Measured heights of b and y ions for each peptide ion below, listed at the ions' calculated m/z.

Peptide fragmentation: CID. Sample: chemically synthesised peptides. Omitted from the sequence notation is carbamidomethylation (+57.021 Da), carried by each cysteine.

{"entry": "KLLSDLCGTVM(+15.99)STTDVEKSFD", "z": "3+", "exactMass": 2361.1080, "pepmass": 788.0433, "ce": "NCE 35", "ions": [[242.186, 3, "b2"], [248.624, 1, "y4^2"], [281.113, 5, "y2"], [313.145, 1, "y5^2"], [335.710, 1, "b6^2"], [355.270, 4, "b3"], [368.145, 4, "y3"], [420.193, 1, "y7^2"], [442.302, 5, "b4"], [444.236, 2, "b8^2"], [496.240, 21, "y4"], [521.240, 4, "y9^2"], [544.294, 7, "b10^2"], [557.329, 6, "b5"], [564.756, 7, "y10^2"], [617.812, 23, "b11^2"], [625.283, 20, "y5"], [638.274, 14, "y11^2"], [661.328, 8, "b12^2"], [670.413, 17, "b6"], [687.808, 10, "y12^2"], [711.852, 11, "b13^2"], [724.351, 23, "y6"], [738.332, 85, "y13^2"], [762.376, 20, "b14^2"], [766.843, 34, "y14^2"], [819.889, 11, "b15^2"], [830.444, 10, "b7"], [839.378, 21, "y7"], [846.858, 8, "y15^2"], [869.424, 18, "b16^2"], [887.466, 4, "b8"], [903.400, 6, "y16^2"], [933.945, 35, "b17^2"], [940.426, 22, "y8"], [988.513, 10, "b9"], [997.992, 36, "b18^2"], [1004.430, 6, "y18^2"], [1041.474, 100, "y9"], [1041.508, 100, "b19^2"], [1087.582, 13, "b10"], [1115.042, 29, "b20^2"], [1117.514, 9, "y20^2"], [1128.505, 8, "y10"], [1234.617, 7, "b11"], [1275.541, 6, "y11"], [1321.649, 1, "b12"], [1374.609, 1, "y12"], [1475.657, 1, "y13"], [1523.744, 1, "b14"], [1920.820, 1, "y17"]]}

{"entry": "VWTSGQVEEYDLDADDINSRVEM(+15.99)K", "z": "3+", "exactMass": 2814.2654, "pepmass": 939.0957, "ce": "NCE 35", "ions": [[286.155, 13, "b2"], [294.148, 2, "y2"], [383.200, 1, "y6^2"], [387.203, 9, "b3"], [423.191, 1, "y3"], [440.221, 1, "y7^2"], [474.235, 2, "b4"], [496.763, 4, "y8^2"], [522.259, 2, "y4"], [531.256, 3, "b5"], [554.277, 9, "y9^2"], [611.790, 3, "y10^2"], [647.309, 13, "y11^2"], [659.315, 7, "b6"], [678.360, 1, "y5"], [704.822, 6, "y12^2"], [758.383, 12, "b7"], [761.364, 15, "y13^2"], [765.392, 1, "y6"], [818.878, 9, "y14^2"], [879.435, 4, "y7"], [887.426, 4, "b8"], [900.409, 69, "y15^2"], [964.931, 34, "y16^2"], [992.519, 3, "y8"], [1016.468, 2, "b9"], [1078.986, 100, "y18^2"], [1107.546, 4, "y9"], [1147.514, 1, "b20^2"], [1179.532, 2, "b10"], [1197.048, 1, "b21^2"], [1222.573, 1, "y10"], [1293.610, 5, "y11"], [1294.559, 5, "b11"], [1335.087, 15, "b23^2"], [1358.606, 5, "y23^2"], [1407.643, 1, "b12"], [1408.637, 1, "y12"], [1521.721, 4, "y13"], [1522.670, 3, "b13"], [1593.707, 1, "b14"], [1636.748, 1, "y14"], [1708.734, 1, "b15"], [1823.761, 1, "b16"], [1928.854, 1, "y16"], [1936.845, 1, "b17"]]}

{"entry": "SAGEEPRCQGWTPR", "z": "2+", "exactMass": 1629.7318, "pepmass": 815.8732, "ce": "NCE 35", "ions": [[272.172, 31, "y2"], [345.140, 4, "b4"], [364.172, 3, "b7^2"], [373.219, 10, "y3"], [444.187, 2, "b8^2"], [474.183, 5, "b5"], [508.217, 2, "b9^2"], [559.299, 7, "y4"], [571.236, 6, "b6"], [579.285, 100, "y9^2"], [616.320, 11, "y5"], [629.767, 12, "b11^2"], [643.807, 25, "y10^2"], [708.328, 33, "y11^2"], [727.337, 11, "b7"], [736.839, 12, "y12^2"], [744.379, 25, "y6"], [772.357, 45, "y13^2"], [887.368, 5, "b8"], [904.409, 10, "y7"], [1015.426, 9, "b9"], [1072.448, 7, "b10"], [1157.563, 3, "y9"], [1258.527, 4, "b11"], [1359.575, 17, "b12"]]}

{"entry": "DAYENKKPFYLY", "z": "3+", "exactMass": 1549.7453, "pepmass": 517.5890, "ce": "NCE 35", "ions": [[182.081, 23, "y1"], [187.071, 3, "b2"], [295.165, 3, "y2"], [350.135, 3, "b3"], [361.161, 1, "b6^2"], [415.726, 1, "y6^2"], [425.209, 1, "b7^2"], [458.229, 1, "y3"], [473.735, 1, "b8^2"], [479.177, 3, "b4"], [536.795, 2, "y8^2"], [547.269, 1, "b9^2"], [593.220, 7, "b5"], [601.316, 5, "y9^2"], [605.297, 1, "y4"], [628.801, 11, "b10^2"], [682.848, 25, "y10^2"], [685.343, 100, "b11^2"], [702.350, 1, "y5"], [718.366, 1, "y11^2"], [721.315, 1, "b6"], [830.445, 1, "y6"], [849.410, 1, "b7"], [946.463, 1, "b8"], [1093.531, 1, "b9"]]}

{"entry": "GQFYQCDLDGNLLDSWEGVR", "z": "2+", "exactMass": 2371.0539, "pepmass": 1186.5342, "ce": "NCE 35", "ions": [[331.209, 3, "y3"], [333.156, 1, "b3"], [460.251, 16, "y4"], [496.219, 3, "b4"], [623.315, 1, "y11^2"], [624.278, 5, "b5"], [646.331, 22, "y5"], [733.363, 82, "y6"], [737.370, 1, "y13^2"], [784.308, 6, "b6"], [794.884, 1, "y14^2"], [848.390, 100, "y7"], [874.899, 1, "y15^2"], [899.335, 12, "b7"], [961.474, 68, "y8"], [1012.419, 21, "b8"], [1074.558, 41, "y9"], [1127.446, 31, "b9"], [1188.601, 1, "y10"], [1245.622, 92, "y11"], [1298.511, 9, "b11"], [1360.649, 60, "y12"], [1411.595, 17, "b12"], [1473.733, 23, "y13"], [1524.679, 17, "b13"], [1588.760, 24, "y14"], [1639.706, 20, "b14"], [1726.738, 4, "b15"], [1748.791, 28, "y15"], [1876.849, 9, "y16"], [1912.817, 4, "b16"]]}

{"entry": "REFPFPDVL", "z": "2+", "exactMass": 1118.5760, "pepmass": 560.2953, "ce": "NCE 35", "ions": [[231.170, 3, "y2"], [286.151, 1, "b2"], [339.174, 1, "b5^2"], [346.197, 1, "y3"], [387.700, 2, "b6^2"], [433.219, 10, "b3"], [443.250, 39, "y4"], [445.214, 9, "b7^2"], [494.748, 100, "b8^2"], [530.272, 1, "b4"], [590.318, 1, "y5"], [677.341, 53, "b5"], [687.371, 8, "y6"], [774.393, 1, "b6"], [834.440, 1, "y7"], [889.420, 22, "b7"], [963.482, 1, "y8"], [988.489, 15, "b8"]]}